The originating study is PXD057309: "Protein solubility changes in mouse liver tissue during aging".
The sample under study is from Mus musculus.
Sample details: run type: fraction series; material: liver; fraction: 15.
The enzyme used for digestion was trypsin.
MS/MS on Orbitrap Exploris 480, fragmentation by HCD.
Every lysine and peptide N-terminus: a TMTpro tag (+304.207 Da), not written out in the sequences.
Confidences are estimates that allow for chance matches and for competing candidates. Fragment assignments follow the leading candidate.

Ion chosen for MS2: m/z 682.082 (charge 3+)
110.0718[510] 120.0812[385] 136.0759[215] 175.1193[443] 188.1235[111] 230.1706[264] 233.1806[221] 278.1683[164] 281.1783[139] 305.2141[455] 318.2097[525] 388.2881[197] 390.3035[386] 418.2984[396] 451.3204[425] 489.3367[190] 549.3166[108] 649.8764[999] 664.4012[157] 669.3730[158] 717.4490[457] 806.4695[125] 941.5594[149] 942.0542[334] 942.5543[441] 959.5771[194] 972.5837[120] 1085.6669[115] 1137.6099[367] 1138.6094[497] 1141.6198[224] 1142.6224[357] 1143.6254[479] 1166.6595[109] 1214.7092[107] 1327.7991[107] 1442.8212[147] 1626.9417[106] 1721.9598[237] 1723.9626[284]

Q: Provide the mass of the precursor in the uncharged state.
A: 2043.224 Da, which is the difference m/z − 1.00728 multiplied by 3.

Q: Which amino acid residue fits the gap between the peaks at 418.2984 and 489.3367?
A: A residue mass of 71.0371, that of alanine (A), matches the observed gap of 71.0383.

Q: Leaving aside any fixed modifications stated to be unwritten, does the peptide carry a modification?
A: No reportable modification.

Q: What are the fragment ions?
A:
136.0759 → immonium Y
305.2141 → intact tag
390.3035 → a1
418.2984 → b1
451.3204 → y1
489.3367 → b2
664.4012 → y8^2
717.4490 → b4
941.5594 → b6-H2O
959.5771 → b6
972.5837 → y5
1085.6669 → y6
1214.7092 → y7
1327.7991 → y8
1442.8212 → y9
1626.9417 → y11

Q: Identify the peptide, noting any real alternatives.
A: LALDIEITTYRK, probability 99%

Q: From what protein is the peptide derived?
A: Keratin, type II cytoskeletal 8 (Krt8, P11679), residues 388 to 399.

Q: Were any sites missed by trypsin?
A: 1 left uncut: after R11.

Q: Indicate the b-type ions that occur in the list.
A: b1, b2, b4 and b6.